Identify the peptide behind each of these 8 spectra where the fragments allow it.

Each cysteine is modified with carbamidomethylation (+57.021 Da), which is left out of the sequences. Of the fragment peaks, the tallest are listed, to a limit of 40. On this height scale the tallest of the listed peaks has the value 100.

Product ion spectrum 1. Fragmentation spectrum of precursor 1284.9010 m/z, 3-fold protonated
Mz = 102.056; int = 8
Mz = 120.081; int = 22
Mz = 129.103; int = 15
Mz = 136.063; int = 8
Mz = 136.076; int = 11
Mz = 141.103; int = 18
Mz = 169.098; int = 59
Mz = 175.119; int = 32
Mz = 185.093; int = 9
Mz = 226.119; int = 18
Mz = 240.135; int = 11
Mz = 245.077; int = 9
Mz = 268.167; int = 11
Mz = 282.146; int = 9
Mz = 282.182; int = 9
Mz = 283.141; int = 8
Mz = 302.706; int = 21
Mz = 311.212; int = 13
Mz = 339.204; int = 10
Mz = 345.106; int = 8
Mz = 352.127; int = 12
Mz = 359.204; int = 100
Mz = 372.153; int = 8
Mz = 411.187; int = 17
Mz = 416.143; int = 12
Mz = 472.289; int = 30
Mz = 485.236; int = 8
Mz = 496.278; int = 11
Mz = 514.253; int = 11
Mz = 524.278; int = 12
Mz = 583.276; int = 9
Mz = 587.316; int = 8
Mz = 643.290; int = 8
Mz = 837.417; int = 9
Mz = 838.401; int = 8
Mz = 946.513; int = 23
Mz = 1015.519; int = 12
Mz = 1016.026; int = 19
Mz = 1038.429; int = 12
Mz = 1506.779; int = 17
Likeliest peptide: NAEGLPTTVDEVLAPAVPAGLEDGES[Phospho]DDEYEDIPSR isolated at M+2
Posterior probability: 0.55
Peak identities: 102.06 imm E, 136.08 imm Y, 175.12 y1, 226.12 int. PAG, 240.14 int. APA, 268.17 int. GLP, 282.18 int. LAP, 339.20 int. APAV, 359.20 y3, 372.15 b4, 472.29 y4, 485.24 b5, 514.25 int. PTTVD, 583.28 int. PAGLED, 587.32 y5, 643.29 int. PTTVDE

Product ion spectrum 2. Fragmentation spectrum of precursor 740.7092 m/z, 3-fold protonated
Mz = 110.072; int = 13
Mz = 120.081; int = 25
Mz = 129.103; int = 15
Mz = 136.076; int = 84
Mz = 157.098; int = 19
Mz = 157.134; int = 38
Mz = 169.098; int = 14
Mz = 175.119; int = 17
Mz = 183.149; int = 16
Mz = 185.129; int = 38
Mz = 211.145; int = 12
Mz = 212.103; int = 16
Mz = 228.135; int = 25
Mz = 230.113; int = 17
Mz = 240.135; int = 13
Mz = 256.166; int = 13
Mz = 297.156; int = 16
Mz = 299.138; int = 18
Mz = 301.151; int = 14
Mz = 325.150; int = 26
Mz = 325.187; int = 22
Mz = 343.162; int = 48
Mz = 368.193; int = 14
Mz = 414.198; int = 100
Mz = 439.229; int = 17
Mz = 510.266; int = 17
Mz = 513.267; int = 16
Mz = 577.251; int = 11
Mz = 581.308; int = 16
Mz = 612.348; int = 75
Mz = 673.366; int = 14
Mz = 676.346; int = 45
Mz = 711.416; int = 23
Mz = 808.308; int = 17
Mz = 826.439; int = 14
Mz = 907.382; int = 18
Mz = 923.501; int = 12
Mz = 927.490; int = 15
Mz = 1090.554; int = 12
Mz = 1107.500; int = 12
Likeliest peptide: ALASAPAAGAAAAAYTDVPISGM[Oxidation]R isolated at M+1
Posterior probability: 0.60
Peak identities: 136.08 imm Y, 157.13 a2, 175.12 y1, 185.13 b2, 212.10 int. ASA-H2O, 230.11 int. ASA, 240.14 int. APA, 256.17 b3, 297.16 int. PAAG, 325.19 b4-H2O, 368.19 int. PAAGA, 439.23 int. PAAGAA, 612.35 y6-CH4SO, 676.35 y6, 711.42 y7-CH4SO, 826.44 y8-CH4SO, 923.50 b12, 927.49 y9-CH4SO, 1090.55 y10-CH4SO

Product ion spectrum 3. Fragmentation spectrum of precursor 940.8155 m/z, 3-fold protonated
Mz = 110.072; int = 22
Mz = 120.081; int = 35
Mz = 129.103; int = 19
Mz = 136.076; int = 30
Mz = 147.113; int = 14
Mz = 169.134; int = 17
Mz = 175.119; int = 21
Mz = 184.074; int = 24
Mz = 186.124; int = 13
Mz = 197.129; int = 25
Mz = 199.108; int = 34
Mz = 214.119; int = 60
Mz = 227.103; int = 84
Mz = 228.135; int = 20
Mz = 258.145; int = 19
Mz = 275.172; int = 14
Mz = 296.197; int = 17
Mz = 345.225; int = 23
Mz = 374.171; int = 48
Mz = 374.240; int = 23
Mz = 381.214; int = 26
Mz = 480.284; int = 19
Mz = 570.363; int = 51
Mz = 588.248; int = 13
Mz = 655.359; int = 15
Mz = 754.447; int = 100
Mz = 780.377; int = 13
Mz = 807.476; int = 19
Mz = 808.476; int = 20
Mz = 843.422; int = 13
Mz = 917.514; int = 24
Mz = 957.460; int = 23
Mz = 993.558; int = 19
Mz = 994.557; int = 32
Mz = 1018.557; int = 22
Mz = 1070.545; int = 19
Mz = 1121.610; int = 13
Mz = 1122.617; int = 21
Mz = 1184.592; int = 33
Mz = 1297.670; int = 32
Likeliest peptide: AGLYLHGMNLNLPEFMTYPSPVVQK isolated at M+1
Posterior probability: 0.99
PTMs: none; Source protein: tRNA ligase (NCU04410, Q7RZ64); Organism: Neurospora crassa; Stretches of unproven order: A1-H6, G7-M8, P13-M16, P19-S20, P21-V22
Peak identities: 110.07 imm H, 120.08 imm F, 129.10 y1-H2O, 136.08 imm Y, 147.11 y1, 169.13 int. PV-CO, 197.13 int. PV, 199.11 int. PE-CO, 227.10 int. PE, 228.14 int. NL, 258.15 y2-NH3, 275.17 y2, 296.20 int. PVV, 374.17 int. PEF, 374.24 y3, 381.21 int. PSPV, 480.28 int. PSPVV, 570.36 y5, 655.36 b6, 754.45 y7, 843.42 b8, 917.51 y8, 957.46 b9, 1018.56 y9, 1070.55 b10, 1184.59 b11, 1297.67 b12

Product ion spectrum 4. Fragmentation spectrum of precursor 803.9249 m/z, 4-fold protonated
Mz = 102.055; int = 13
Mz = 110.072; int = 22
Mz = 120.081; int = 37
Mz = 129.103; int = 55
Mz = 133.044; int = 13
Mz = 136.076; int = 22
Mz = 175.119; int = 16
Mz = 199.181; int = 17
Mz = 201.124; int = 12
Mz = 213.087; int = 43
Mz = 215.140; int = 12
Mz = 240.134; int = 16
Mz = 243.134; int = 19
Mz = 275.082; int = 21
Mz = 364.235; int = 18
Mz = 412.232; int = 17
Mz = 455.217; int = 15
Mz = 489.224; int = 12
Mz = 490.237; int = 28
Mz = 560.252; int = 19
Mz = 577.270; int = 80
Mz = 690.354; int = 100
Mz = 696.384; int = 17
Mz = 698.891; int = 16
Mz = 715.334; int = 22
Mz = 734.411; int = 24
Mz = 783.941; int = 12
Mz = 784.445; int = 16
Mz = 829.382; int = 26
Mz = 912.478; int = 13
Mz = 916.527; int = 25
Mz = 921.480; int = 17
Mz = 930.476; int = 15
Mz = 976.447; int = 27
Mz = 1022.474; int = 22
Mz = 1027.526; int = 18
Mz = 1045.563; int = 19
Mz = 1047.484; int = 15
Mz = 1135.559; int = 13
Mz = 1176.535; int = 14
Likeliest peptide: ILHNFASFKPAAVAVCNPDIELLISNSNR isolated at M+2
Posterior probability: 0.50
Other candidates: ILHNFASFKPAAVAVCN[Deamidated]PDIELLISNSNR isolated at M+1 (confidence 0.40)
The 1 Da shift has two readings: isotope or deamidation.
Source protein: Coatomer subunit gamma (NCU01992, Q7SFN9); Organism: Neurospora crassa
Peak identities (first sequence): 102.06 imm E, 110.07 imm H, 120.08 imm F, 133.04 imm C(cam), 175.12 y1, 199.18 a2, 201.12 int. IS, 213.09 int. PD, 215.14 int. IE-CO, 240.13 int. PAA, 243.13 int. IE, 275.08 int. CN, 364.24 b3, 455.22 int. PDIE, 490.24 y4, 577.27 y5, 690.35 y6, 696.38 b6, 698.89 b13(2+), 734.41 b14(2+), 783.94 b15(2+), 784.45 b15(2+) iso1, 912.48 b8-H2O, 916.53 y8, 930.48 b8, 1045.56 y9

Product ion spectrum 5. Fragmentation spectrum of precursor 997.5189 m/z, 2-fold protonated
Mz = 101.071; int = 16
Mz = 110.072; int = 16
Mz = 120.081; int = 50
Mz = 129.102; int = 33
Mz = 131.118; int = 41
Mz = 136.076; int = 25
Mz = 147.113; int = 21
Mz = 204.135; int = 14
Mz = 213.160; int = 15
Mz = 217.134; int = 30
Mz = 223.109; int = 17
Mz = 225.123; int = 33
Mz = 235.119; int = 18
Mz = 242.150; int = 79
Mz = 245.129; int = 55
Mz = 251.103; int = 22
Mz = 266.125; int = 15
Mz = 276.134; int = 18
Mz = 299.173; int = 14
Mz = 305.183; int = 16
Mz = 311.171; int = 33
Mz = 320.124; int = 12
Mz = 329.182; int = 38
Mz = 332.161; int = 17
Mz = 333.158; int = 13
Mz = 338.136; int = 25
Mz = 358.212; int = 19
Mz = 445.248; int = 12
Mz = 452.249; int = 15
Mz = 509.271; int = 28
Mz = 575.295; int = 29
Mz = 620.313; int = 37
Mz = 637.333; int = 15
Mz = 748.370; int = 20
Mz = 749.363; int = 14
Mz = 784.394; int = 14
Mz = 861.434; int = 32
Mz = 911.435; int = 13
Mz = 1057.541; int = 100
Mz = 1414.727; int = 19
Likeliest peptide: LQSYSPFLPVGTQHQYK isolated at M+1
Posterior probability: 0.90
PTMs: none; Source protein: Mitochondrial oxaloacetate transporter (NCU07884, Q7SB09); Organism: Neurospora crassa; Stretches of unproven order: L1-Q2, Y4-L8, P9-Q13, H14-Y16
Peak identities: 101.07 imm Q, 110.07 imm H, 120.08 imm F, 129.10 y1-H2O, 136.08 imm Y, 147.11 y1, 217.13 int. PF-CO, 223.11 int. SY-CO, 225.12 b2-NH3, 242.15 b2, 245.13 int. PF, 251.10 int. SY, 266.13 int. QH, 311.17 b3-H2O, 320.12 int. SYS-H2O, 329.18 b3, 332.16 int. SPF, 338.14 int. SYS, 358.21 int. PFL, 445.25 int. SPFL, 575.30 y4, 620.31 int. PVGTQH, 1057.54 y9

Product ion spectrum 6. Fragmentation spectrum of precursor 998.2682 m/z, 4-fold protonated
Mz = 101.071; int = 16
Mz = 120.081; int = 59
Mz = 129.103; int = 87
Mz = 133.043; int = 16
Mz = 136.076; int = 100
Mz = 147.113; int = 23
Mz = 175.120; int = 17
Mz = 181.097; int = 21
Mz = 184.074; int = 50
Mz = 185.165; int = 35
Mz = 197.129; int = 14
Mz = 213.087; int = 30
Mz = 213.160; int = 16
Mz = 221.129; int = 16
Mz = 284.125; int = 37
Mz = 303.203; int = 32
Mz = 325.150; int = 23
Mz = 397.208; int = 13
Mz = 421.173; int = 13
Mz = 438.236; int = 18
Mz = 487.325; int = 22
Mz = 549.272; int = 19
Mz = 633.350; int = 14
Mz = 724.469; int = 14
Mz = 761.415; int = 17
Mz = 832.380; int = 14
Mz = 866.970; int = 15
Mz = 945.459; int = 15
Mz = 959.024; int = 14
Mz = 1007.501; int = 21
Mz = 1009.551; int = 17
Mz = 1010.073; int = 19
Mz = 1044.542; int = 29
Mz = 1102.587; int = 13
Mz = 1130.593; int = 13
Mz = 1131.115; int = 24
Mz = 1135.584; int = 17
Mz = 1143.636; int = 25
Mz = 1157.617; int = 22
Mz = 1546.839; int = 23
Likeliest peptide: VIKYEQPDAIYCTFGGQTALSVGIQLKDEFEALGVK isolated at M+2
Posterior probability: 0.80
Other candidates: VIKYEQPDAIYCTFGGQ[Deamidated]TALSVGIQLKDEFEALGVK isolated at M+1 (confidence 0.10)
The 1 Da shift has two readings: isotope or deamidation.
Source protein: Multifunctional protein pyr-3 (pyr-3, Q7S8A6); Organism: Neurospora crassa
Peak identities (first sequence): 101.07 imm Q, 120.08 imm F, 129.10 y1-H2O, 133.04 imm C(cam), 136.08 imm Y, 147.11 y1, 185.17 a2, 213.09 int. PD, 213.16 b2, 284.13 int. PDA, 303.20 y3, 397.21 int. PDAI, 438.24 y8-NH3(2+), 487.33 y5, 633.35 b5, 761.42 b6, 866.97 y16(2+), 959.02 y18(2+), 1007.50 y9, 1009.55 y19(2+), 1044.54 b9, 1130.59 y22(2+), 1135.58 y10, 1157.62 b10, 1546.84 y14

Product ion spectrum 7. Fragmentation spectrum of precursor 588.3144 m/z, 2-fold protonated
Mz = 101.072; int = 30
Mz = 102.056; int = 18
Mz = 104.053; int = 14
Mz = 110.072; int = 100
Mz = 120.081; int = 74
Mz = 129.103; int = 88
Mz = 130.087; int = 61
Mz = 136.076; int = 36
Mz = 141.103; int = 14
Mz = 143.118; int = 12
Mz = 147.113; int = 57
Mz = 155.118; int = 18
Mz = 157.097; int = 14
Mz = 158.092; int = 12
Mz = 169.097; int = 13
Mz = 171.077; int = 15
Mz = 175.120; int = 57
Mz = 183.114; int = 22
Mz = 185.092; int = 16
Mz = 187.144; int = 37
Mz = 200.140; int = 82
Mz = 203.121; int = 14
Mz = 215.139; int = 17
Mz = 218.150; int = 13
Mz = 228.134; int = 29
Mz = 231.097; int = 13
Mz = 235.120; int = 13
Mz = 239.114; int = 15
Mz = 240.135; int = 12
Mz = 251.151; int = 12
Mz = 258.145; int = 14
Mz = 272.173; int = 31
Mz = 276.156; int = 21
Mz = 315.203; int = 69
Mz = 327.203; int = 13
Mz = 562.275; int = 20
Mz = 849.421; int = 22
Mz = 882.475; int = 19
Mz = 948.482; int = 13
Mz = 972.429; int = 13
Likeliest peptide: not identified

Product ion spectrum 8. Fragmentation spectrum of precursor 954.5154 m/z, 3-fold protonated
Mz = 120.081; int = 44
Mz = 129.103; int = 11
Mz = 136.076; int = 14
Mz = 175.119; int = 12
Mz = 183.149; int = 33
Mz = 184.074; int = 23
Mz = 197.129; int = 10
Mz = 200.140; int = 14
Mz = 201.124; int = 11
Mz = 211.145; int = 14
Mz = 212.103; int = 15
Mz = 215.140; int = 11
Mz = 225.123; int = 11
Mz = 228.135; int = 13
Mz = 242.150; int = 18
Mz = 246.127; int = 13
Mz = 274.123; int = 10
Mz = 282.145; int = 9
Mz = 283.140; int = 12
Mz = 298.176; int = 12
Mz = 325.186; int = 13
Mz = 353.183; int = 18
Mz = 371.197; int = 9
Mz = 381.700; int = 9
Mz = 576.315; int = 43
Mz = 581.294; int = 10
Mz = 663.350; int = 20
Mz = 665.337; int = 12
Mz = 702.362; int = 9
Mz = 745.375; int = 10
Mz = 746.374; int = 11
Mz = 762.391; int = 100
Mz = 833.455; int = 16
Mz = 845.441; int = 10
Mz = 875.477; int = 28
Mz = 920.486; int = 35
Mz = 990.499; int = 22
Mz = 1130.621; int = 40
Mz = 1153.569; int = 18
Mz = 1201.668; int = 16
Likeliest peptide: ELGAIDFVIAGAAGNFIAPISGLSPNAFK isolated at M+1
Posterior probability: 0.85
PTMs: none; Source protein: 2,4-dienoyl-CoA reductase [(3E)-enoyl-CoA-producing] (NCU07958, Q7S927); Organism: Neurospora crassa; Stretches of unproven order: E1-A4, I5-F7, I9-I17, P19-I20, G22-L23, P25-K29
Peak identities: 120.08 imm F, 129.10 y1-H2O, 215.14 a2, 225.12 b2-H2O, 242.15 int. LGA, 282.15 b3-H2O, 283.14 int. PNA, 298.18 int. PIS, 353.18 b4-H2O, 371.20 b4, 576.32 y5, 581.29 b6-H2O, 663.35 y6, 746.37 b7, 833.46 y8, 845.44 b8, 920.49 y9, 1130.62 y11, 1201.67 y12

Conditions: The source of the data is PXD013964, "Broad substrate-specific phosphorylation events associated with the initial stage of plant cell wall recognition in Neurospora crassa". The biological source of the sample is Neurospora crassa. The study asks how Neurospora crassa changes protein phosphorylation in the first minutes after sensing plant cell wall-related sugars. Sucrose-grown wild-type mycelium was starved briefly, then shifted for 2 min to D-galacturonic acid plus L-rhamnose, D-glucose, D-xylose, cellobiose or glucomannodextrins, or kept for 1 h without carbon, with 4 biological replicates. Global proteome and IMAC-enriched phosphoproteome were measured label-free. Proteolysis was carried out with trypsin. These spectra were measured on Q Exactive.